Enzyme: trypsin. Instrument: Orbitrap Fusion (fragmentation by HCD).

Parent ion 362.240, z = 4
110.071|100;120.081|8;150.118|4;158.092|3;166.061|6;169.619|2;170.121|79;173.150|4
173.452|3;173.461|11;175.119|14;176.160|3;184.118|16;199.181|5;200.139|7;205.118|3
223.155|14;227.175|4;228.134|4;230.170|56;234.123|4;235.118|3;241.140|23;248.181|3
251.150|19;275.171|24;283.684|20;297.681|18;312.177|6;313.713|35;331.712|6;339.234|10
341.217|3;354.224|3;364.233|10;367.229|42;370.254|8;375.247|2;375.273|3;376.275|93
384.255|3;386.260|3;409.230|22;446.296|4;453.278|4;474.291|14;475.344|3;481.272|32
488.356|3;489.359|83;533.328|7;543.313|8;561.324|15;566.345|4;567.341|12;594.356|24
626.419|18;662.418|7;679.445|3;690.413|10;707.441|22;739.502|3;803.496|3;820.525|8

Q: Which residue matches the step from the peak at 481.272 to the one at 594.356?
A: Observed difference: 113.084. Matching residue: leucine or isoleucine (L/I). Residue mass: 113.084.

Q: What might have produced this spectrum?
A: (tmt)-HNLLLHLK(tmt) - very high

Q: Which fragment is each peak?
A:
- 110.071: H immonium
- 376.275: y1
- 489.359: y2
- 230.170: cleaved tag
- 367.229: b1
- 313.713: y3²⁺
- 481.272: b2
- 594.356: b3
- 241.140: b2²⁺
- 707.441: b4
- 251.150: internal LH
- 297.681: b3²⁺
- 626.419: y3
- 184.118: b1²⁺
- 223.155: internal LH-CO
- 690.413: b4-NH3
- 339.234: a1
- 364.233: internal LLH
- 820.525: b5
- 370.254: y4²⁺
- 200.139: internal NL-CO
- 199.181: internal LL-CO
- 228.134: internal NL
- 227.175: internal LL
- 453.278: a2
- 679.445: a4
- 341.217: internal NLL
- 354.224: b4²⁺
- 739.502: y4
- 803.496: b5-NH3

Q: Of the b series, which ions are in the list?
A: b1, b2, b3, b4 and b5.